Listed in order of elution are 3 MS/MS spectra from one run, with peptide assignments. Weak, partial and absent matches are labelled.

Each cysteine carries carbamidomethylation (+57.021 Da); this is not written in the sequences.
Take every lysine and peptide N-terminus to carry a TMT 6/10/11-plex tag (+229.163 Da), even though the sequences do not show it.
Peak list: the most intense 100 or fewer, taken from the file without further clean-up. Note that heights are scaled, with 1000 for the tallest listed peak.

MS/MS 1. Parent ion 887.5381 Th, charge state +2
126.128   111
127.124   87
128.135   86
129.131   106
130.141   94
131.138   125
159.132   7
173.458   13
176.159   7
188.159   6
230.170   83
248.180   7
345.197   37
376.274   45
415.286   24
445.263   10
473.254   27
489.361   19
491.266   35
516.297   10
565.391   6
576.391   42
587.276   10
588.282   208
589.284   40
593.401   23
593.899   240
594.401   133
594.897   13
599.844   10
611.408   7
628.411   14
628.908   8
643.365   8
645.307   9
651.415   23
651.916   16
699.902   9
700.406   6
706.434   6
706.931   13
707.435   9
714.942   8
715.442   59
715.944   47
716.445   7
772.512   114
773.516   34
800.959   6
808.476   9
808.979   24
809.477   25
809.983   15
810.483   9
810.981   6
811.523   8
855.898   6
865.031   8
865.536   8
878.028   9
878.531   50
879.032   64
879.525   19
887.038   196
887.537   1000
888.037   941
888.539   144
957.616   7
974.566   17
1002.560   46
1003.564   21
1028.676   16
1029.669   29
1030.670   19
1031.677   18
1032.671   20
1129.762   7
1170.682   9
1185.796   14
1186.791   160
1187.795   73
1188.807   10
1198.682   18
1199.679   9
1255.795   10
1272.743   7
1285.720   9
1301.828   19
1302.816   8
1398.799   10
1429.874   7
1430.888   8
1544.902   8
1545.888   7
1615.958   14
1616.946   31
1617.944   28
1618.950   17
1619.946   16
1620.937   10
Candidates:
1. DQN[Deamidated]GKPVSLK 99%
Molecular formula: C70[13C]12H139N16[15N]3O23
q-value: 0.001
Labelled peaks:
* 887.537 = precursor++
* 888.037 = precursor++ iso1
* 593.899 = y(7)++
* 588.282 = b(3)
* 1186.791 = y(7)
* 888.539 = precursor++ iso2
* 594.401 = y(7)++ iso1
* 131.138 = reporter
* 772.512 = y(5)
* 126.128 = reporter
* 129.131 = reporter
* 130.141 = reporter
* 127.124 = reporter
* 128.135 = reporter
* 230.170 = cleaved tag
* 1187.795 = y(7) iso1
* 879.032 = precursor-H2O++ iso1
* 715.442 = y(9)++
* 878.531 = precursor-H2O++
* 715.944 = y(9)++ iso1
* 1002.560 = b(5)
* 376.274 = y(1)
* 576.391 = y(3)
* 589.284 = b(3) iso1
* 345.197 = b(1)
* 773.516 = y(5) iso1
* 473.254 = b(2)
* 415.286 = internal-GK
* 651.415 = y(8)++
* 1003.564 = b(5) iso1
* 489.361 = y(2)
* 1301.828 = y(8)
* 1198.682 = b(7)
* 974.566 = a(5)
* 651.916 = y(8)++ iso1
* 594.897 = y(7)++ iso2
* 706.931 = y(9)-NH3++
* 599.844 = b(7)++
* 1398.799 = b(9)
* 1188.807 = y(7) iso2
* 445.263 = a(2)
* 1285.720 = b(8)
* 1170.682 = a(7)
* 707.435 = y(9)-NH3++ iso1
* 699.902 = b(9)++
* 1199.679 = b(7) iso1
* 645.307 = b(4)
* 643.365 = b(8)++
* 1430.888 = y(9) iso1
* 1429.874 = y(9)
* 1129.762 = y(6)
* 716.445 = y(9)++ iso2
* 611.408 = internal-GKPV
* 706.434 = y(9)-H2O++
* 700.406 = b(9)++ iso1
* 565.391 = y(6)++

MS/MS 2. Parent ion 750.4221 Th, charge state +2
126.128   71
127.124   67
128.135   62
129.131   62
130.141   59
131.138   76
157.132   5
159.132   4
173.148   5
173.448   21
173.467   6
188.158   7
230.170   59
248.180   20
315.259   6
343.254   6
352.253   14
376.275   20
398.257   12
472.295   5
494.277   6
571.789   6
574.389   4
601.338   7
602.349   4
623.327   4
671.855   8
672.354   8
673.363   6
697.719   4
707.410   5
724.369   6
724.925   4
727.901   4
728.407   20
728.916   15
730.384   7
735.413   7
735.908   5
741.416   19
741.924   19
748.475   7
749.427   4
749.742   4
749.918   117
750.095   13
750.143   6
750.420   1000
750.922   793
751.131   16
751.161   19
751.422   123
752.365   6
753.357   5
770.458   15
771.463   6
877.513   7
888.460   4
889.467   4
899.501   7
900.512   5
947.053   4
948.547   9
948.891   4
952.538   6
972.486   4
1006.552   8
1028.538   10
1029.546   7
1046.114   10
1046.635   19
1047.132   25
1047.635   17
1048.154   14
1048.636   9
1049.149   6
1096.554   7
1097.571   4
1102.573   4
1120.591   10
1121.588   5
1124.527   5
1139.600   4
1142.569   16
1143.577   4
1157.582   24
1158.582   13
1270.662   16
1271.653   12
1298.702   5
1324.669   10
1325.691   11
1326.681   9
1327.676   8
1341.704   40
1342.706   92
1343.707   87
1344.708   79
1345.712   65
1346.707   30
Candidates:
1. IEEEASTLK, carrying a sodium ion in place of a proton (+21.982 Da) at an undetermined site 40%
Labelled peaks:
* 750.420 = precursor++
* 750.922 = precursor++ iso1
* 751.422 = precursor++ iso2
* 131.138 = reporter
* 126.128 = reporter
* 127.124 = reporter
* 129.131 = reporter
* 128.135 = reporter
* 230.170 = cleaved tag
* 130.141 = reporter
* 1157.582 = y(8)
* 376.275 = y(1)
* 741.416 = precursor-H2O++
* 741.924 = precursor-H2O++ iso1
* 1158.582 = y(8) iso1
* 1028.538 = y(7)
* 1029.546 = y(7) iso1
* 601.338 = b(3)
* 899.501 = y(6)
* 748.475 = y(5)
* 343.254 = b(1)
* 724.369 = a(4)
* 315.259 = a(1)
* 752.365 = b(4)
* 472.295 = b(2)
* 900.512 = y(6) iso1

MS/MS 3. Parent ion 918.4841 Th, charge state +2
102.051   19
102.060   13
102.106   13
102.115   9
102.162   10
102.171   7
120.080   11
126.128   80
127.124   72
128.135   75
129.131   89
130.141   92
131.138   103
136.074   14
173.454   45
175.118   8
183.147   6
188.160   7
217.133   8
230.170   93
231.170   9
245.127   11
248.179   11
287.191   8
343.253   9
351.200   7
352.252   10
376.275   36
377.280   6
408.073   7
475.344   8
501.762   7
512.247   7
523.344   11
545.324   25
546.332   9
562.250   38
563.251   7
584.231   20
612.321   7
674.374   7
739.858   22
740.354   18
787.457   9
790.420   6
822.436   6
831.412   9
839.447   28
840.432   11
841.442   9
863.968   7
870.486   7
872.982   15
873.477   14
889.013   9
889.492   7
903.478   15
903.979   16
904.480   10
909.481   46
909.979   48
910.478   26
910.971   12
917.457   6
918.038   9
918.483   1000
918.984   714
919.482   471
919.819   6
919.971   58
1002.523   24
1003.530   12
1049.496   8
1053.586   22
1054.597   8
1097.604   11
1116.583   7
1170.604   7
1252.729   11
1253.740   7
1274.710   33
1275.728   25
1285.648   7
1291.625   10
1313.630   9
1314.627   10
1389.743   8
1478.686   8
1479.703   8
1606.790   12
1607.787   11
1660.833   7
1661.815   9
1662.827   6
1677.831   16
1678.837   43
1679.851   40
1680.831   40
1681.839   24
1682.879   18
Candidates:
1. GCDSSLSILEFK and a sodium ion in place of a proton (+21.982 Da), position not fixed by the fragments 90%
Labelled peaks:
* 918.483 = precursor++
* 918.984 = precursor++ iso1
* 919.482 = precursor++ iso2
* 131.138 = reporter
* 230.170 = cleaved tag
* 130.141 = reporter
* 129.131 = reporter
* 126.128 = reporter
* 128.135 = reporter
* 127.124 = reporter
* 909.979 = precursor-H2O++ iso1
* 909.481 = precursor-H2O++
* 562.250 = b(3)
* 376.275 = y(1)
* 1274.710 = y(9)
* 910.478 = precursor-H2O++ iso2
* 120.080 = Imm-F
* 523.344 = y(2)
* 1314.627 = b(10) iso1
* 787.457 = y(4)
* 1313.630 = b(10)
* 231.170 = cleaved tag iso1
* 1389.743 = y(10)
* 1049.496 = b(8)
* 287.191 = b(1)
* 563.251 = b(3) iso1
* 674.374 = y(3)
* 377.280 = y(1) iso1

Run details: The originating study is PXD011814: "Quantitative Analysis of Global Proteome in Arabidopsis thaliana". Sample species: Arabidopsis thaliana. Sample conditions: material: seedling. Digested with trypsin. The peptide ions were fragmented by HCD; the mass spectrometer was Q Exactive.